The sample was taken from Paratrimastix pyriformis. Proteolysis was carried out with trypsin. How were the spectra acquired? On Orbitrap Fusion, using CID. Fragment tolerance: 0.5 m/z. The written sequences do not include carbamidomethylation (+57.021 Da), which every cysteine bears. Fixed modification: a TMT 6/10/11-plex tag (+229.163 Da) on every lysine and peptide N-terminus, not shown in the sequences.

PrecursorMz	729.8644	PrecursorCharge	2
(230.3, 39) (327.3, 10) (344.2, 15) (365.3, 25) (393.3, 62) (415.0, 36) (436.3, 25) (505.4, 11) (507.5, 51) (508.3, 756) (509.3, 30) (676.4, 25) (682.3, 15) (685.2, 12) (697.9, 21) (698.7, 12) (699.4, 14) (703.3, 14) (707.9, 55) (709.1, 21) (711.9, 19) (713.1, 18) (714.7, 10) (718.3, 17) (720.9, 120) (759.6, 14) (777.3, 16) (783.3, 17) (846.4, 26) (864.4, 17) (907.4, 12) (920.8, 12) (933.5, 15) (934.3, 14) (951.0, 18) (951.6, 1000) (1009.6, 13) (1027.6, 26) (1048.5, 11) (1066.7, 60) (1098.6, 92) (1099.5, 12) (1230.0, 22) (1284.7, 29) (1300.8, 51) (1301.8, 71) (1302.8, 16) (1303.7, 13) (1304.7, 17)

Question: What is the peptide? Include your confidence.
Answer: YDPATSYAWR
Est. probability: 0.99

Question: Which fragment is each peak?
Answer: 365.3 [a1+], 393.3 [b1+], 508.3 [b2+], 509.3 [b2+ iso1], 676.4 [b4+], 720.9 [parent-H2O++], 846.4 [b6-H2O+], 951.6 [y8+], 1027.6 [b7+], 1066.7 [y9+], 1098.6 [b8+], 1099.5 [b8+ iso1], 1284.7 [b9+]

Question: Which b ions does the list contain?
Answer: b1, b2, b4, b7, b8 and b9.